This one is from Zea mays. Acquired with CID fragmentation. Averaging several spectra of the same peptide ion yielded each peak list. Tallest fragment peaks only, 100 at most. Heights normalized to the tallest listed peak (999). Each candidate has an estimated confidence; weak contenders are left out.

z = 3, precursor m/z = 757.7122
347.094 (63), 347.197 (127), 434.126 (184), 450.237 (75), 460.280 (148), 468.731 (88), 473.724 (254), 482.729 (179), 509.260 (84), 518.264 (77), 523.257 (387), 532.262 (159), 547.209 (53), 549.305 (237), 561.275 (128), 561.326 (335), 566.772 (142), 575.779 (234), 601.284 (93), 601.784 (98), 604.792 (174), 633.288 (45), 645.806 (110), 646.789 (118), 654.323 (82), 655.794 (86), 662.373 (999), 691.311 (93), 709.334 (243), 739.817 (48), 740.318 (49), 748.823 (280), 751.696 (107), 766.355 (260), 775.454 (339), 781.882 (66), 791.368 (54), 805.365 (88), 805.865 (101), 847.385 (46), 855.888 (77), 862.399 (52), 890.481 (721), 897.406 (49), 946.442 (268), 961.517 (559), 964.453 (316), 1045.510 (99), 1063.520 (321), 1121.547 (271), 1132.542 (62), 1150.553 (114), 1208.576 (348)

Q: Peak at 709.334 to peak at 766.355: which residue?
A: The observed gap, 57.021, agrees with the residue mass of glycine (G), 57.021.

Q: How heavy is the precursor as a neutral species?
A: 2270.115 Da [(m/z − 1.00728) × 3].

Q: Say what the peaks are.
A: y3 +ATR at 347.197, y4 +L at 460.280, y5 +T at 561.326, y6 +T at 662.373, y7 +I at 775.454, y8 +D at 890.481, y9 +A at 961.517, y10 +C[Carbamidomethyl] at 1121.547, y10++ at 561.275, y11 +S at 1208.576, y11++ at 604.792, y12++ +V at 654.323, y15++ +GPT at 781.882, b5 at 450.237, b6 +V at 549.305, b7 +C[Carbamidomethyl] at 709.334, b8 +G at 766.355, b10 +PT at 964.453, b10++ at 482.729, b11 +V at 1063.520, b11++ at 532.262, b12 +S at 1150.553, b12++ at 575.779, b13++ +C[Carbamidomethyl] at 655.794, b14++ +A at 691.311, b15++ +D at 748.823, b16++ +I at 805.365, b17++ +T at 855.888, y12-NH3++ at 645.806, b10-H2O at 946.442, b10-H2O++ at 473.724, b11-H2O at 1045.510, b11-H2O++ at 523.257, b12-H2O at 1132.542, b12-H2O++ at 566.772, b13-H2O++ at 646.789, b15-H2O++ at 739.817, b18-H2O++ at 897.406, parent-H2O+++ at 751.696, int(C[Carbamidomethyl]AD) at 347.094, int(SC[Carbamidomethyl]AD) at 434.126, b15-H2O++ 13C at 740.318, b16++ 13C at 805.865

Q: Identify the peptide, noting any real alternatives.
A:
1) AAVHAVC[Carbamidomethyl]GPTVSC[Carbamidomethyl]ADITTLATR, 99%

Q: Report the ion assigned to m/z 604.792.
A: m/z 604.792 is assigned as y11++, that is, the last 11 residues (SCADITTLATR), charge 2+.

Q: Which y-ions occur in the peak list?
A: y3, y4, y5, y6, y7, y8, y9, y10, y11, y12 and y15.

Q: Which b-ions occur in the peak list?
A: b5, b6, b7, b8, b10, b11, b12, b13, b14, b15, b16 and b17.